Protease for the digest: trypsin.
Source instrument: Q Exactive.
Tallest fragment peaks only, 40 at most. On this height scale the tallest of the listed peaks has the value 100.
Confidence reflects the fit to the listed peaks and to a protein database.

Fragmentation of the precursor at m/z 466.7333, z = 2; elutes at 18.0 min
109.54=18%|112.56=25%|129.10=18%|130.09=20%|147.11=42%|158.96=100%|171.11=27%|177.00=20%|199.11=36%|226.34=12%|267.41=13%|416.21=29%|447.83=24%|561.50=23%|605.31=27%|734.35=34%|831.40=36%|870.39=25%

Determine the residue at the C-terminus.
Lysine, K.

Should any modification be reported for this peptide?
No, none to report.

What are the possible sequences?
{"TPETEVEK": "firm"}

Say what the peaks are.
y1 147.11
y5 605.31
y6 734.35
y7 831.40
y7^2+ 416.21
b2 199.11
y1-H2O 129.10
y1-NH3 130.09
a2 171.11

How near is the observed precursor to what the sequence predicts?
The expected m/z is 466.7322, making the error +2.4 ppm.

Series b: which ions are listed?
b2.